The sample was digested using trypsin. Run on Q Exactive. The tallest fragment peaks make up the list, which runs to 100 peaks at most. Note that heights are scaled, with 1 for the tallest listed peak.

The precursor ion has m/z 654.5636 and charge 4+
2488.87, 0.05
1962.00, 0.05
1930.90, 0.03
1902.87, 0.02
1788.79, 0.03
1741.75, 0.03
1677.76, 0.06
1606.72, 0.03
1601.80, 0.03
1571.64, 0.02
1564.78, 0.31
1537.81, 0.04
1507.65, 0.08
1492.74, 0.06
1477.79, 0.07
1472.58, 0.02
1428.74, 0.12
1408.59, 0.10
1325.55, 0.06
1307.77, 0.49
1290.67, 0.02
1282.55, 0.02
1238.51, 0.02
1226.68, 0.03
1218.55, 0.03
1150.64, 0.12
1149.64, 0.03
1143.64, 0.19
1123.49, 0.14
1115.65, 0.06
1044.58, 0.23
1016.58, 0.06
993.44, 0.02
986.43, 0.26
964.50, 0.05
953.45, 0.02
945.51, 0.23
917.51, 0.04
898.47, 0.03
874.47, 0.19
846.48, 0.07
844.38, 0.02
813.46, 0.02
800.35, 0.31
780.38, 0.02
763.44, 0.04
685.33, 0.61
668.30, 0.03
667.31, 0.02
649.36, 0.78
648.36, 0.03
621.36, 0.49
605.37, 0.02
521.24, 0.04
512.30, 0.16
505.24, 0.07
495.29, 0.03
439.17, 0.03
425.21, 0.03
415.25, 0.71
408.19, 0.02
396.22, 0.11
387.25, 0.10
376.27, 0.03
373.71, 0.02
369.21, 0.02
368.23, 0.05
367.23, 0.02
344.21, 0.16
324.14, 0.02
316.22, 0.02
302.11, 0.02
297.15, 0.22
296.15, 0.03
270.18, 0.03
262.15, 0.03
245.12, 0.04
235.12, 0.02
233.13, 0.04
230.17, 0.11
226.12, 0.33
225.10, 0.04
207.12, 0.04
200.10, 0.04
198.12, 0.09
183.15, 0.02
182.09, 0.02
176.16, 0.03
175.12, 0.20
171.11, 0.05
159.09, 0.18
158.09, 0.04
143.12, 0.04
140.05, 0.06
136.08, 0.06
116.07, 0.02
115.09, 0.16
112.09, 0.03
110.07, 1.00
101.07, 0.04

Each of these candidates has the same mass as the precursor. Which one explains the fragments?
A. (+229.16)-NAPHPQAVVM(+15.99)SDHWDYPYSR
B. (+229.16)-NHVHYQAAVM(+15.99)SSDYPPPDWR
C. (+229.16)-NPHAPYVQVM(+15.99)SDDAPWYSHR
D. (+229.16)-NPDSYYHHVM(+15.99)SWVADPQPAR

Answer: A ((+229.16)-NAPHPQAVVM(+15.99)SDHWDYPYSR). Series b and y, matched ions: 23 for A, 2 for B, 4 for C and 2 for D.

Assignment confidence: almost certain, 99%
Peak identities: y1+ (175.12) | y2+ (262.15) | y3+ (425.21) | y5+ (685.33) | y6+ (800.35) | y7+ (986.43) | y8+ (1123.49) | y9+ (1238.51) | y10+ (1325.55) | y11+ (1472.58) | y14+ (1741.75) | b1+ (344.21) | b2+ (415.25) | b3+ (512.30) | b4+ (649.36) | b5++ (373.71) | b6+ (874.47) | b7+ (945.51) | b8+ (1044.58) | b9+ (1143.64) | b10+ (1290.67) | b12+ (1492.74) | b15+ (1930.90) | y1-NH3+ (158.09) | y2-NH3+ (245.12) | y3-NH3+ (408.19) | y4-NH3+ (505.24) | y5-H2O+ (667.31) | y5-NH3+ (668.30) | y11-CH4SO+ (1408.59) | y12-CH4SO+ (1507.65) | y13-CH4SO+ (1606.72) | y14-CH4SO+ (1677.76) | y16-CH4SO+ (1902.87) | b10-CH4SO+ (1226.68) | b12-CH4SO+ (1428.74) | a1+ (316.22) | a2+ (387.25) | a4+ (621.36) | a6+ (846.48) | a7+ (917.51) | a8+ (1016.58) | a9+ (1115.65) | internal-AV-CO (143.12) | internal-AV (171.11) | internal-PQ-CO (198.12) | internal-QA (200.10) | internal-PH-CO (207.12) | internal-PQ (226.12) | internal-PH (235.12) | internal-AVV (270.18) | internal-HW-CO (296.15) | internal-PQA (297.15) | internal-WD (302.11) | internal-HW (324.14) | internal-PQAV (396.22) | internal-DHW (439.17) | internal-PQAVV (495.29) | immonium Q (101.07) | immonium H (110.07) | immonium R-NH3 (112.09) | immonium Y (136.08) | immonium W (159.09) | tag ion (230.17)